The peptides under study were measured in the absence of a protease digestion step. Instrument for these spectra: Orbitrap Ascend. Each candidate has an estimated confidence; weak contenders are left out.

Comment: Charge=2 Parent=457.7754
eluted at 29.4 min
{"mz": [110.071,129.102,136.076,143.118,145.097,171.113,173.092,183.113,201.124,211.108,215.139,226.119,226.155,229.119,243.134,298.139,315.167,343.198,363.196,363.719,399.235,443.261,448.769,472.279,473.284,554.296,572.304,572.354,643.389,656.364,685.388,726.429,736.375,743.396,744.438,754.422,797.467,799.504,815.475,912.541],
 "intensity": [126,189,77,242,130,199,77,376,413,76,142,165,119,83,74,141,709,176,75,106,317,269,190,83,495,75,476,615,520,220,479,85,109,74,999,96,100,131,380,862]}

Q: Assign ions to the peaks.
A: y4 473.284 | y5 572.354 | y6 643.389 | y7 744.438 | y8 815.475 | b2 171.113 | b4 343.198 | b7 726.429 | b7++ 363.719 | y8-H2O 797.467 | y8-H2O++ 399.235 | a2 143.118 | prec-H2O++ 448.769 | int AT-CO 145.097 | int AT 173.092

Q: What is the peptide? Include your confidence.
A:
  VATAVQRVA (99%)

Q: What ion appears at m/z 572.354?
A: Ion y5 is the peak at m/z 572.354: the last 5 residues (VQRVA), charge 1+.

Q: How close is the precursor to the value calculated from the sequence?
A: Calc. m/z 457.7745, error +1.9 ppm.

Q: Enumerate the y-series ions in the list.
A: y4, y5, y6, y7 and y8.

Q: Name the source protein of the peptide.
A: Exocyst complex component 3 (EXOC3, O60645), residues 9 to 17.